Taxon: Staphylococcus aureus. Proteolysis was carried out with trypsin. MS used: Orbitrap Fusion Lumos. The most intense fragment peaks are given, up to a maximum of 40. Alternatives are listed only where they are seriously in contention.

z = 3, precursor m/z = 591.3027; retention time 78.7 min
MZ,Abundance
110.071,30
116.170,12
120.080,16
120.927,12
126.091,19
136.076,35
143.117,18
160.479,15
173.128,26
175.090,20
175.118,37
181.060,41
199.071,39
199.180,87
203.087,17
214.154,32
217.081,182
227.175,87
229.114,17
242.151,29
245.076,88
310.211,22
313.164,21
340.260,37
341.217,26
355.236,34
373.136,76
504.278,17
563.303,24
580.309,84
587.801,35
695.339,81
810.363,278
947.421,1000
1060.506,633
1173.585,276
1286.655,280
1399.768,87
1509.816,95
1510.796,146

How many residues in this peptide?
14 residues in total.

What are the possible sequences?
DEQLIIIHDDYLER 0.99

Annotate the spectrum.
110.071 (immonium H), 136.076 (immonium Y), 175.118 (y1), 199.180 (internal-LI-CO), 214.154 (internal-QL-CO), 217.081 (a2), 227.175 (internal-LI), 242.151 (internal-QL), 245.076 (b2), 340.260 (internal-LII), 355.236 (internal-QLI), 373.136 (b3), 580.309 (y4), 587.801 (b10-H2O 2+), 695.339 (y5), 810.363 (y6), 947.421 (y7), 1060.506 (y8), 1173.585 (y9), 1286.655 (y10), 1399.768 (y11), 1509.816 (y12-H2O), 1510.796 (y12-NH3)

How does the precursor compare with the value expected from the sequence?
m/z calculated: 591.3002. Resulting error: +4.2 ppm.

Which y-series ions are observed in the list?
y1, y4, y5, y6, y7, y8, y9, y10 and y11.

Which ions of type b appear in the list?
b2 and b3.

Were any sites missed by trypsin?
The peptide contains none.